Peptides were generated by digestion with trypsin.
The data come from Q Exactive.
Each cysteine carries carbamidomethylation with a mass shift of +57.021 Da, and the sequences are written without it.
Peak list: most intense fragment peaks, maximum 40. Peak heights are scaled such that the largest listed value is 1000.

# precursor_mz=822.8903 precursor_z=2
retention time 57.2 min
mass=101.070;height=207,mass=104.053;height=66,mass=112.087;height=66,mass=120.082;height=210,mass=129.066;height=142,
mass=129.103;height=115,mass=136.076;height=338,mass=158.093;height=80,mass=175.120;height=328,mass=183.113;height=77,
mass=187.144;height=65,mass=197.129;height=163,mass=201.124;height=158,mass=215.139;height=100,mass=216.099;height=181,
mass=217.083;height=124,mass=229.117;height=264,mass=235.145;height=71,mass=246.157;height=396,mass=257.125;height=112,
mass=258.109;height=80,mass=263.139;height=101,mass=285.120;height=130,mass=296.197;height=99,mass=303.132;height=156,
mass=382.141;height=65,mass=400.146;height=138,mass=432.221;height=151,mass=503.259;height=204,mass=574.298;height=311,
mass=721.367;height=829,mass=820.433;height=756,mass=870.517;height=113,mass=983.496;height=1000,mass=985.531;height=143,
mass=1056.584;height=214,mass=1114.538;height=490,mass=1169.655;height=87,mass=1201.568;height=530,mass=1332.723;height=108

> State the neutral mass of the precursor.
1643.766 Da = 2 × (m/z − 1.00728).

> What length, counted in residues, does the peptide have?
The peptide is 15 residues long.

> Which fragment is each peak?
175.120 is y1 +R, 246.157 is y2 +A, 432.221 is y4 +GE, 503.259 is y5 +A, 574.298 is y6 +A, 721.367 is y7 +F, 820.433 is y8 +V, 983.496 is y9 +Y, 1114.538 is y10 +M, 1201.568 is y11 +S, 229.117 is b2 +ID, 158.093 is y1-NH3, 201.124 is a2, 101.070 is int(AG-CO), 129.066 is int(AG), 216.099 is int(TN), 217.083 is int(DT), 235.145 is int(YV-CO), 258.109 is int(AGE), 263.139 is int(YV), 285.120 is int(TNS-H2O), 303.132 is int(TNS), 382.141 is int(SMY), 104.053 is immonium M, 112.087 is immonium R-NH3, 120.082 is immonium F, 136.076 is immonium Y

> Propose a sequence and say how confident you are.
IDTNSMYVFAAGEAR [99%]

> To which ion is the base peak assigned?
The annotation at m/z 983.496 is y9, which stands for the last 9 residues (YVFAAGEAR), charge 1+.

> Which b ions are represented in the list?
b2.